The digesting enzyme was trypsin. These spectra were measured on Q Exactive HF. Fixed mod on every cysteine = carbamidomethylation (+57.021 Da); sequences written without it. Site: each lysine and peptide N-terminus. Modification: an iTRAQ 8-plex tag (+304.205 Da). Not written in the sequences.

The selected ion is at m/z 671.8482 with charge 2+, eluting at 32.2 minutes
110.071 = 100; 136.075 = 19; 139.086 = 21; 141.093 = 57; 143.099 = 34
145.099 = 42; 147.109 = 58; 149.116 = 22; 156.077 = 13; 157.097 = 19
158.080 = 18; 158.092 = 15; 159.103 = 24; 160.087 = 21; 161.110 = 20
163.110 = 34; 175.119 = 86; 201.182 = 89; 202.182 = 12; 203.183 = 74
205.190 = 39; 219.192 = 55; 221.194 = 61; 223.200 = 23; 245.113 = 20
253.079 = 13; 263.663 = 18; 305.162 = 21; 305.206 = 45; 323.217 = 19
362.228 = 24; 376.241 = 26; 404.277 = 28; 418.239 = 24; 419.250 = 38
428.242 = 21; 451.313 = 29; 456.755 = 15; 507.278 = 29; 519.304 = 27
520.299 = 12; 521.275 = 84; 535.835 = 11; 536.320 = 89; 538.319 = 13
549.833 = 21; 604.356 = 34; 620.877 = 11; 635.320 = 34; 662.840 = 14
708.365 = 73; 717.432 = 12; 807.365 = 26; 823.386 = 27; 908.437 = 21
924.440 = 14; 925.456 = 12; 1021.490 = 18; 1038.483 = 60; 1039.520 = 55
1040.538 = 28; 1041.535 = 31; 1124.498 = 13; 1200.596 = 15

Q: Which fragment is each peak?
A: 175.119 y1 | 536.320 y4 | 708.365 y6 | 823.386 y7 | 924.440 y8 | 419.250 b1 | 520.299 b2 | 635.320 b3 | 807.365 b5 | 908.437 b6 | 1021.490 b7 | 158.092 y1-NH3 | 305.162 y2-NH3 | 418.239 y3-NH3 | 662.840 parent-H2O++

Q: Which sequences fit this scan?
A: NTN[Deamidated]GN[Deamidated]TLFR
ID confidence: 99%
Alternatives: none close

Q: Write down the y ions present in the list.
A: y1, y4, y6, y7 and y8.

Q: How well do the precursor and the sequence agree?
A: Computed m/z 671.8489, giving -1.0 ppm error.